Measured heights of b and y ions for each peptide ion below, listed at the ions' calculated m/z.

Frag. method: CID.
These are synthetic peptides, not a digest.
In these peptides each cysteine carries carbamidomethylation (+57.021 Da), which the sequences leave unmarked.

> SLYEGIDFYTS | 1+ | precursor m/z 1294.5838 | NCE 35
  493.229 (0.04) (b4)
  550.251 (0.04) (b5)
  632.256 (0.02) (y5)
  663.335 (0.20) (b6)
  745.340 (0.01) (y6)
  778.362 (0.21) (b7)
  802.362 (0.10) (y7)
  925.430 (0.61) (b8)
  931.404 (0.18) (y8)
  1088.494 (1.00) (b9)
  1094.468 (0.26) (y9)
  1189.541 (0.72) (b10)

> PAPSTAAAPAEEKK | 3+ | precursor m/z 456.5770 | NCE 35
  169.097 (0.05) (b2)
  275.208 (0.03) (y2)
  351.195 (0.25) (y6^2)
  386.714 (0.03) (y7^2)
  404.250 (0.01) (y3)
  422.232 (0.02) (y8^2)
  508.275 (0.02) (y10^2)
  525.267 (0.06) (b6)
  533.293 (0.02) (y4)
  551.791 (0.02) (y11^2)
  596.304 (0.09) (b7)
  600.317 (1.00) (y12^2)
  604.330 (0.02) (y5)
  611.309 (0.02) (b13^2)
  635.836 (0.08) (y13^2)
  667.341 (0.06) (b8)
  701.383 (0.18) (y6)
  772.420 (0.02) (y7)
  843.457 (0.01) (y8)

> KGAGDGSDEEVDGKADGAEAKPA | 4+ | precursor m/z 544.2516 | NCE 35
  187.108 (0.06) (y2)
  258.145 (0.04) (y5^2)
  293.663 (0.03) (y6^2)
  315.203 (0.05) (y3)
  322.174 (0.02) (y7^2)
  344.648 (0.03) (b8^2)
  379.688 (0.01) (y8^2)
  386.240 (0.25) (y4)
  409.170 (0.18) (b9^2)
  410.210 (0.38) (y13^3)
  429.209 (0.03) (b5)
  453.225 (0.08) (y14^3)
  472.879 (0.03) (b15^3)
  473.691 (0.50) (b10^2)
  479.254 (0.02) (y10^2)
  486.231 (0.04) (b6)
  496.239 (0.07) (y15^3)
  507.764 (0.46) (y11^2)
  511.222 (0.05) (b16^3)
  515.282 (0.40) (y5)
  523.225 (0.94) (b11^2)
  530.229 (0.10) (b17^3)
  534.581 (0.06) (y16^3)
  553.908 (0.07) (b18^3)
  565.278 (1.00) (y12^2)
  573.263 (0.07) (b7)
  580.739 (0.41) (b12^2)
  582.599 (0.02) (y18^3)
  586.320 (0.03) (y6)
  596.922 (0.23) (b19^3)
  609.249 (0.02) (b13^2)
  614.812 (0.47) (y13^2)
  620.941 (0.04) (y19^3)
  639.948 (0.03) (y20^3)
  643.341 (0.04) (y7)
  663.299 (0.12) (b21^3)
  673.297 (0.07) (b14^2)
  679.333 (0.15) (y14^2)
  682.635 (0.04) (y22^3)
  688.290 (0.10) (b8)
  695.650 (0.05) (b22^3)
  708.815 (0.02) (b15^2)
  743.855 (0.07) (y15^2)
  766.329 (0.08) (b16^2)
  794.840 (0.49) (b17^2)
  817.332 (0.13) (b9)
  830.358 (0.23) (b18^2)
  894.880 (0.03) (b19^2)
  930.908 (0.04) (y19^2)
  946.375 (0.35) (b10)

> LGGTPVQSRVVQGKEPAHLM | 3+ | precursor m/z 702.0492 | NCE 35
  263.142 (0.09) (y2)
  329.182 (0.05) (b4)
  400.201 (0.01) (y3)
  441.729 (0.01) (y8^2)
  498.285 (0.02) (b10^2)
  505.758 (0.02) (y9^2)
  525.303 (0.01) (b6)
  547.819 (0.03) (b11^2)
  555.292 (0.02) (y10^2)
  568.291 (0.05) (y5)
  611.849 (0.03) (b12^2)
  640.359 (0.04) (b13^2)
  653.362 (0.19) (b7)
  682.877 (0.04) (y12^2)
  726.393 (0.05) (y13^2)
  768.928 (0.04) (b15^2)
  790.422 (0.07) (y14^2)
  825.429 (0.01) (y7)
  839.956 (0.03) (y15^2)
  852.973 (0.02) (b17^2)
  882.450 (0.05) (y8)
  888.483 (1.00) (y16^2)
  896.495 (0.01) (b9)
  921.503 (0.25) (b18^2)
  939.007 (0.02) (y17^2)
  967.517 (0.08) (y18^2)
  978.045 (0.01) (b19^2)
  995.563 (0.08) (b10)
  1010.509 (0.02) (y9)
  1094.632 (0.01) (b11)
  1109.577 (0.01) (y10)
  1208.646 (0.01) (y11)

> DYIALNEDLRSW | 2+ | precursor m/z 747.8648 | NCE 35
  279.098 (0.13) (b2)
  292.129 (0.36) (y2)
  392.182 (0.20) (b3)
  448.230 (0.50) (y3)
  460.217 (0.02) (y7^2)
  463.219 (0.26) (b4)
  516.759 (0.01) (y8^2)
  552.278 (0.02) (y9^2)
  561.314 (0.14) (y4)
  576.303 (0.26) (b5)
  602.304 (0.18) (b10^2)
  608.820 (0.22) (y10^2)
  645.820 (0.11) (b11^2)
  676.341 (0.21) (y5)
  690.346 (0.09) (b6)
  805.384 (0.20) (y6)
  819.388 (0.11) (b7)
  919.427 (0.67) (y7)
  934.415 (0.09) (b8)
  1032.511 (0.32) (y8)
  1047.499 (0.31) (b9)
  1103.548 (0.46) (y9)
  1203.600 (1.00) (b10)
  1216.632 (0.04) (y10)
  1290.632 (0.35) (b11)

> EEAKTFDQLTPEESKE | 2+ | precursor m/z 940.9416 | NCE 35
  276.155 (0.01) (y2)
  363.187 (0.07) (y3)
  458.225 (0.02) (b4)
  475.217 (0.01) (b8^2)
  492.230 (0.08) (y4)
  530.761 (0.01) (y9^2)
  559.272 (0.04) (b5)
  621.273 (0.03) (y5)
  706.341 (0.05) (b6)
  718.325 (1.00) (y6)
  776.380 (0.12) (y13^2)
  803.368 (0.27) (b14^2)
  811.899 (0.47) (y14^2)
  819.373 (0.37) (y7)
  821.368 (0.39) (b7)
  867.415 (0.09) (b15^2)
  876.420 (0.09) (y15^2)
  932.457 (0.48) (y8)
  949.426 (0.01) (b8)
  1060.516 (0.38) (y9)
  1062.510 (0.17) (b9)
  1163.558 (0.37) (b10)
  1175.543 (0.12) (y10)
  1260.611 (0.02) (b11)
  1322.611 (0.13) (y11)
  1389.653 (0.05) (b12)
  1423.659 (0.20) (y12)
  1518.696 (0.09) (b13)
  1551.754 (0.01) (y13)
  1605.728 (0.03) (b14)

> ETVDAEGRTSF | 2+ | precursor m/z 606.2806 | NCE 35
  231.098 (0.03) (b2)
  253.118 (0.11) (y2)
  284.148 (0.01) (y5^2)
  330.166 (0.03) (b3)
  354.166 (0.11) (y3)
  384.188 (0.01) (y7^2)
  441.701 (0.05) (y8^2)
  445.193 (0.06) (b4)
  480.225 (0.05) (b9^2)
  491.235 (0.15) (y9^2)
  510.267 (0.10) (y4)
  516.230 (0.05) (b5)
  523.741 (0.24) (b10^2)
  541.759 (0.02) (y10^2)
  567.289 (1.00) (y5)
  645.273 (0.09) (b6)
  696.331 (0.56) (y6)
  702.294 (0.01) (b7)
  767.368 (0.24) (y7)
  858.395 (0.13) (b8)
  882.395 (0.38) (y8)
  959.443 (0.13) (b9)
  981.464 (0.12) (y9)
  1046.475 (0.11) (b10)

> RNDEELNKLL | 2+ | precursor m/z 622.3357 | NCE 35
  245.186 (0.05) (y2)
  271.151 (0.02) (b2)
  373.281 (0.03) (y3)
  386.178 (0.10) (b3)
  487.324 (0.02) (y4)
  500.246 (0.10) (b8^2)
  515.221 (0.05) (b4)
  544.285 (0.01) (y9^2)
  556.788 (1.00) (b9^2)
  600.408 (0.04) (y5)
  644.263 (0.15) (b5)
  729.451 (0.03) (y6)
  757.348 (0.28) (b6)
  858.493 (0.05) (y7)
  871.390 (0.28) (b7)
  999.485 (0.39) (b8)

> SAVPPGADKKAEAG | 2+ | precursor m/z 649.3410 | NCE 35
  472.246 (0.03) (y10^2)
  511.785 (0.02) (b11^2)
  520.772 (1.00) (y11^2)
  570.306 (0.05) (y12^2)
  576.306 (0.02) (b12^2)
  603.346 (0.02) (y6)
  611.825 (0.02) (b13^2)
  943.484 (0.04) (y10)
  1040.537 (0.08) (y11)

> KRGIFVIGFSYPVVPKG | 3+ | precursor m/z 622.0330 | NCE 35
  204.134 (0.02) (y2)
  298.692 (0.05) (y6^2)
  301.187 (0.24) (y3)
  301.692 (0.04) (b5^2)
  342.225 (0.01) (b3)
  351.227 (0.03) (b6^2)
  380.224 (0.04) (y7^2)
  400.255 (0.04) (y4)
  407.769 (0.16) (b7^2)
  436.279 (0.07) (b8^2)
  455.309 (0.02) (b4)
  497.274 (0.05) (y9^2)
  499.324 (0.03) (y5)
  509.813 (0.17) (b9^2)
  553.329 (0.11) (b10^2)
  582.327 (0.04) (y11^2)
  596.377 (0.41) (y6)
  602.377 (0.09) (b5)
  631.861 (0.01) (y12^2)
  634.861 (0.11) (b11^2)
  683.388 (0.05) (b12^2)
  701.446 (0.11) (b6)
  705.395 (0.03) (y13^2)
  732.922 (0.10) (b13^2)
  759.440 (0.18) (y7)
  761.937 (0.04) (y14^2)
  782.456 (1.00) (b14^2)
  790.448 (0.02) (y15^2)
  814.530 (0.08) (b7)
  830.982 (0.04) (b15^2)
  846.472 (0.19) (y8)
  868.498 (0.04) (y16^2)
  871.551 (0.04) (b8)
  993.540 (0.08) (y9)
  1018.620 (0.02) (b9)
  1050.562 (0.15) (y10)
  1163.646 (0.01) (y11)
  1268.715 (0.01) (b11)

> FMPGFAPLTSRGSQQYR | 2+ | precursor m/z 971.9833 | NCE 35
  338.182 (0.01) (y2)
  466.241 (0.02) (y3)
  541.771 (0.01) (y9^2)
  580.259 (0.03) (b5)
  594.299 (0.01) (y4)
  598.313 (0.01) (y10^2)
  603.310 (0.01) (b11^2)
  646.839 (0.13) (y11^2)
  651.296 (0.04) (b6)
  681.331 (0.05) (y5)
  682.357 (0.08) (y12^2)
  738.353 (0.24) (y6)
  739.366 (0.07) (b14^2)
  748.349 (0.01) (b7)
  755.892 (0.06) (y13^2)
  784.402 (0.04) (y14^2)
  803.396 (0.06) (b15^2)
  832.929 (1.00) (y15^2)
  861.433 (0.02) (b8)
  884.927 (0.03) (b16^2)
  894.454 (0.04) (y7)
  898.449 (0.11) (y16^2)
  962.480 (0.26) (b9)
  981.486 (0.01) (y8)
  1049.512 (0.03) (b10)
  1082.534 (0.02) (y9)
  1195.618 (0.09) (y10)
  1205.614 (0.12) (b11)
  1262.635 (0.02) (b12)
  1292.671 (0.08) (y11)
  1349.667 (0.02) (b13)
  1363.708 (0.03) (y12)
  1477.726 (0.03) (b14)
  1605.784 (0.03) (b15)
  1664.850 (0.03) (y15)
  1768.848 (0.15) (b16)